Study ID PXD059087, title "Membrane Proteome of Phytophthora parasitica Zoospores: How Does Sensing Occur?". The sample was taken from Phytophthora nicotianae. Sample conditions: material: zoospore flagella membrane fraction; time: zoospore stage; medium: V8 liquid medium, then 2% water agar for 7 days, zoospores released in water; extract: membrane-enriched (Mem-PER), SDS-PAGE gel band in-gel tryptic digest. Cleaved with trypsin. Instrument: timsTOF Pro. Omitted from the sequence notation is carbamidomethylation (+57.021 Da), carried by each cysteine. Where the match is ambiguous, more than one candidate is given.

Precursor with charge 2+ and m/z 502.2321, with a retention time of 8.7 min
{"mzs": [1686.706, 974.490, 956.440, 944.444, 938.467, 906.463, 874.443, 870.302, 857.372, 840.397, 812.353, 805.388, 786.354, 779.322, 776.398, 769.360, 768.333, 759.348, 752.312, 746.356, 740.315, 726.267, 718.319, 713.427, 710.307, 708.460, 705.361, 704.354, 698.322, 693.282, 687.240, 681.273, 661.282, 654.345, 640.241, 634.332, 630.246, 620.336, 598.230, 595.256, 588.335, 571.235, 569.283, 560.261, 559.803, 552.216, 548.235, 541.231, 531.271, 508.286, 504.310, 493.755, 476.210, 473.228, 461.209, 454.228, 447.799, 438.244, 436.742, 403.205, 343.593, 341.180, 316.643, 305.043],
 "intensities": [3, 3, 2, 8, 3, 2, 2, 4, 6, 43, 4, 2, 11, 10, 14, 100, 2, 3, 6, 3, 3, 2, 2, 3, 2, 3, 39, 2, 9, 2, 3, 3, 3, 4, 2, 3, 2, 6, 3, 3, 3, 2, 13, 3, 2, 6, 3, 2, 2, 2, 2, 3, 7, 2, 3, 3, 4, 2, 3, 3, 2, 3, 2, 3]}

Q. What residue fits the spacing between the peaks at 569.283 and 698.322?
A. A difference of 129.039 is observed; it matches glutamate (E), residue mass 129.043.

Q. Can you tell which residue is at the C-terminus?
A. K (lysine).

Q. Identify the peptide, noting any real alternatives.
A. YAAEQM[Oxidation]FK (0.95)

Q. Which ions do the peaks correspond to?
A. y4 = 569.283 | y5 +E = 698.322 | y6 +A = 769.360 | y7 +A = 840.397 | y6-CH4SO = 705.361 | y7-CH4SO = 776.398 | internal EQM[Oxidation]F = 552.216